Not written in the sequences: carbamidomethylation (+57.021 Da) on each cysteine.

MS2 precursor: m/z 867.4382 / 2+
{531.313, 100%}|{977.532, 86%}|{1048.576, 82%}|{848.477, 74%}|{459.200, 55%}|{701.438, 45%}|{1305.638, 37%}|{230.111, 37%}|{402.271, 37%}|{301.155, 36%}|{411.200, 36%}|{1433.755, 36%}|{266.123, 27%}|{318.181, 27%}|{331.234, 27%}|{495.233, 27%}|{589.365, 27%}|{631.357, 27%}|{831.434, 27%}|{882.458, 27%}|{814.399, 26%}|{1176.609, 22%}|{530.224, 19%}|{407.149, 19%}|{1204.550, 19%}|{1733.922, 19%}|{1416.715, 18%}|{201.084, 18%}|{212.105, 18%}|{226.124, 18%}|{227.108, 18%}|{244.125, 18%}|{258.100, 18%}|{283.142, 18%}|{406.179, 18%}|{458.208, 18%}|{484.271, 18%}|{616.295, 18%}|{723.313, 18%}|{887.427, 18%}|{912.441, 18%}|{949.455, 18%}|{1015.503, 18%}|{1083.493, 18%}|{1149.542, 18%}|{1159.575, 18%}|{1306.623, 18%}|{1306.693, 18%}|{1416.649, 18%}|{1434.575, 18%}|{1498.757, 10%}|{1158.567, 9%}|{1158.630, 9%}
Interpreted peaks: 331.234 -> y_3 | 402.271 -> y_4 | 531.313 -> y_5 | 848.477 -> y_8 | 977.532 -> y_9 | 1048.576 -> y_10 | 1176.609 -> y_11 | 1433.755 -> y_13 | 301.155 -> b_3 | 1158.630 -> y_11-H2O | 1416.715 -> y_13-NH3 | 283.142 -> b_3-H2O | 411.200 -> b_4-H2O | 318.181 -> FAV internal
Possible identities:
* AQTQEQAEFAVEALAK, 0.99
Share of listed intensity explained: 42%
Bonds covered: 8 of 15
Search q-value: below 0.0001
Measured neutral mass: 1732.862 Da
Stretches of unproven order: A1-T3, Q4-E5, F9-V11, L14-K16

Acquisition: The sample under study is from Oncorhynchus mykiss. Experimental condition: material: posterior intestinal mucosa; treatment: Yersinia ruckeri biotype 2 (A7959-11) bath exposure; time: 3 days post exposure; extract: FASP tryptic digest. The sample was digested using trypsin. Spectra were acquired on TripleTOF 5600.